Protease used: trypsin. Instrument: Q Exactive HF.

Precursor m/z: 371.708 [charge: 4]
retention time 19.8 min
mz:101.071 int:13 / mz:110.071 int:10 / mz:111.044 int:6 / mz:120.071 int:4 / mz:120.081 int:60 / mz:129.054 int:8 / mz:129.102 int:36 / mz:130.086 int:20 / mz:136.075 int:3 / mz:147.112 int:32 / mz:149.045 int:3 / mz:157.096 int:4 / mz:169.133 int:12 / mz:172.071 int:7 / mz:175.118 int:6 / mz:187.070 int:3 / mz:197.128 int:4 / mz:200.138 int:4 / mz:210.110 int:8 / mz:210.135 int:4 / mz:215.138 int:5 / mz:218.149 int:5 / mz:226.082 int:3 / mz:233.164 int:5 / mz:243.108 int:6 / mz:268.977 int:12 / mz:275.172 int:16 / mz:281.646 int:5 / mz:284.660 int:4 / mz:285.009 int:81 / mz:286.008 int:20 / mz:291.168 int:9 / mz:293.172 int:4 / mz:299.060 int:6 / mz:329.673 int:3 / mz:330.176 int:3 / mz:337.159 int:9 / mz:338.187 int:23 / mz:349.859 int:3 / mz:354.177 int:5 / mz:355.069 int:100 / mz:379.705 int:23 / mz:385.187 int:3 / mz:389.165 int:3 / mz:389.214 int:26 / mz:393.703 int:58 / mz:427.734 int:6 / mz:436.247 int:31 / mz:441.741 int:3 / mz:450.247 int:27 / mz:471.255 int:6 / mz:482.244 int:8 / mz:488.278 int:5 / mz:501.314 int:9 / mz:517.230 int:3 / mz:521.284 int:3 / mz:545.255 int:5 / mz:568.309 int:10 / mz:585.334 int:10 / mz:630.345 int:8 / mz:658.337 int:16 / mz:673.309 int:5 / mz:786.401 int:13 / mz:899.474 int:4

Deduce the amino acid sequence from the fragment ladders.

Given a precursor m/z of 371.708 and a charge of 4+, the neutral mass equals 1482.803 Da.

Reading from the C-terminal end, the y series starts at water plus a proton (19.018):
y1 147.112: +128.094 = K
y2 218.149: +71.037 = A
y3 275.172: +57.023 = G
y4 389.214: +114.042 = N
y5 488.278: +99.064 = V
y6 585.334: +97.056 = P
MH+ minus the last y ion: 898.48 = a gap (residues unknown)

b series (read from the N-terminus; start 1.007, a proton):
b 521.284: +520.277 = a gap (residues unknown)
b 658.337: +137.053 = H
b 786.401: +128.064 = Q
b 899.474: +113.073 = L/I

The steps fix {520.277}HQLPVNGAK, where a mass stands for residues that they leave open. Leu and Ile weigh the same, so both are written L.

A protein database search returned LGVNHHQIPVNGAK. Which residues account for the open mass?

- LGVNH: calculated 520.276, observed 520.277
Peptide mass: 1482.806 Da (calculated).

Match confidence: 0.99
Assignments: 147.112 is y1, 218.149 is y2, 275.172 is y3, 389.214 is y4, 488.278 is y5, 585.334 is y6, 293.172 is y6++, 521.284 is b5, 658.337 is b6, 329.673 is b6++, 786.401 is b7, 393.703 is b7++, 899.474 is b8, 450.247 is b8++, 129.102 is y1-H2O, 130.086 is y1-NH3, 200.138 is y2-H2O, 471.255 is y5-NH3, 568.309 is y6-NH3, 284.660 is y6-NH3++, 385.187 is b7-NH3++, 441.741 is b8-NH3++, 630.345 is a6, 243.108 is int NGA, 389.165 is int NHH, 101.071 is imm Q, 110.071 is imm H